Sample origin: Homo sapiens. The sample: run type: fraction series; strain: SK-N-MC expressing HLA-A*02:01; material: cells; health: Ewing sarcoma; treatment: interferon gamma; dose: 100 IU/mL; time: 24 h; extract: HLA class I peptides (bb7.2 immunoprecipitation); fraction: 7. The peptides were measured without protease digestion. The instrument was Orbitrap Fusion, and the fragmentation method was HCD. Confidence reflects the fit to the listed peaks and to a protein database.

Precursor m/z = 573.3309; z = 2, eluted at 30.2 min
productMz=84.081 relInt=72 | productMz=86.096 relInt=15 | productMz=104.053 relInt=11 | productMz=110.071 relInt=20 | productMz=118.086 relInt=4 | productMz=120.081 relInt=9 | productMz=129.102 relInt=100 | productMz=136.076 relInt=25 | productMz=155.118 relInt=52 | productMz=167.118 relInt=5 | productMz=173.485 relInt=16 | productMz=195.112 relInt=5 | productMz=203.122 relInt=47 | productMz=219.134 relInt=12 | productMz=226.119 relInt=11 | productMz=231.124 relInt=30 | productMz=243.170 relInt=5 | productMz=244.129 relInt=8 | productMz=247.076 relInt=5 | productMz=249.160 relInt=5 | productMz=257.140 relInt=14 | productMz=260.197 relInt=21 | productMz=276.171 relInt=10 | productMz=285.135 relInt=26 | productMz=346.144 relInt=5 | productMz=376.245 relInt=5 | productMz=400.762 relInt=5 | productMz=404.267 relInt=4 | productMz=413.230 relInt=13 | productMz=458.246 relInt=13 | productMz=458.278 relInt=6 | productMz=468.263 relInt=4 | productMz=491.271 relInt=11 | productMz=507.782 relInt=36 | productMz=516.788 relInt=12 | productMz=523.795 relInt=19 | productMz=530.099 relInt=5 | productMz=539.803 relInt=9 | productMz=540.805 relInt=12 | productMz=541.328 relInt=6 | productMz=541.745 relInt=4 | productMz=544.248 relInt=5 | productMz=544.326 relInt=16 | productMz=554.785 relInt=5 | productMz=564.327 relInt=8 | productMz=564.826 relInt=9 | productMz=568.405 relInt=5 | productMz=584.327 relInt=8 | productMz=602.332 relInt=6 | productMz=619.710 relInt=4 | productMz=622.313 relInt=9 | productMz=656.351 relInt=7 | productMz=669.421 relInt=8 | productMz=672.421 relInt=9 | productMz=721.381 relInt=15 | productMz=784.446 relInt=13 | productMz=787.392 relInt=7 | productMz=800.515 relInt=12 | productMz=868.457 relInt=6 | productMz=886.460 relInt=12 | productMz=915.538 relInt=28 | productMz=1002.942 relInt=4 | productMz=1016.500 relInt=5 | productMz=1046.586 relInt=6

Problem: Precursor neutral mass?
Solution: The calculation (m/z − 1.00728) × 2 returns 1144.647 Da.

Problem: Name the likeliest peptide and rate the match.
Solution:
1. VMDKKHFKL (near certain, 99%)

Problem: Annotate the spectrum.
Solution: 84.08 = imm(K-NH3) | 203.12 = a2 | 507.78 = b8++ | 915.54 = y7 | 260.20 = y2 | 110.07 = imm(H) | 523.80 = y8++ | 544.33 = y4 | 86.10 = imm(L/I) | 721.38 = b6-H2O | 413.23 = internal KHF | 800.52 = y6 | 886.46 = b7 | 104.05 = imm(M) | 564.83 = parent-H2O++ iso1 | 672.42 = y5 | 120.08 = imm(F) | 584.33 = b5-H2O | 564.33 = parent-H2O++ | 541.33 = internal KKHF | 868.46 = b7-H2O | 458.28 = y7++ | 602.33 = b5 | 1046.59 = y8 | 400.76 = y6++ | 346.14 = b3 | 243.17 = y2-NH3

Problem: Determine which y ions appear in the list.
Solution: y2, y4, y5, y6, y7 and y8.